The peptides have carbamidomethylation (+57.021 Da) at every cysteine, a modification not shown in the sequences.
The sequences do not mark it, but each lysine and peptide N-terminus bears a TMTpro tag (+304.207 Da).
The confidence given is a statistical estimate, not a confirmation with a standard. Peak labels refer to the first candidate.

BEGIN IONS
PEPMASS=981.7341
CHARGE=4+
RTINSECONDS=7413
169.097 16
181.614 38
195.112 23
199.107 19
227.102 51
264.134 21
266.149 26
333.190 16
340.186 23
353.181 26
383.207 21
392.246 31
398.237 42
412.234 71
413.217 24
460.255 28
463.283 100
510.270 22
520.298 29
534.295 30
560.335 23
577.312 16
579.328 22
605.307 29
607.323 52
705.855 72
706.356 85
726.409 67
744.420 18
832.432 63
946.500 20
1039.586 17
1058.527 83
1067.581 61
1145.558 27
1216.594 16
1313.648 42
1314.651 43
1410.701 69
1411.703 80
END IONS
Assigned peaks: 333.190 is y3, 832.432 is y8, 1058.527 is y10, 1145.558 is y11, 1216.594 is y12, 1313.648 is y13, 1410.701 is y14, 705.855 is y14(2+), 392.246 is b1, 463.283 is b2, 560.335 is b3, 726.409 is b5-98, 1067.581 is b8-98, 169.097 is int AP, 195.112 is int PP, 199.107 is int TP, 227.102 is int PE, 266.149 is int APP, 340.186 is int PEL, 353.181 is int PPAS, 413.217 is int PPAF, 460.255 is int PPPPA, 510.270 is int PPPAF, 607.323 is int PPPPAF, 706.356 is y14(2+) isotope, 1314.651 is y13 isotope, 1411.703 is y14 isotope
Leading candidate: SAPPS[Phospho]PPFPPPPAFPELAACTPPASPEPMSALASR - 90%
Modified residues: phosphorylation on S5 | Precursor error: +1.9 ppm | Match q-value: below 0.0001 | Source protein: Palladin (PALLD, Q8WX93) | Measured neutral mass: 3922.907 Da | Residues whose order the peaks leave open: P4-T21, P26-E27, P28-L32, A33-R35

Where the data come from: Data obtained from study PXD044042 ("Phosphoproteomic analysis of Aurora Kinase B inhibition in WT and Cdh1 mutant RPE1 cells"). Organism(s): Homo sapiens. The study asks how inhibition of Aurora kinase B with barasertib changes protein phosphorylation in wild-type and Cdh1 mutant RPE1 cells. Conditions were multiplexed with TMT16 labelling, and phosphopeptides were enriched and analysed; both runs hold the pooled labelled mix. The sample: strain: RPE1; material: cells; tmt mix: wild type and Cdh1 mutant, barasertib and untreated. Digestion: trypsin. Peptides were fragmented with HCD and the spectra were recorded on Orbitrap Eclipse.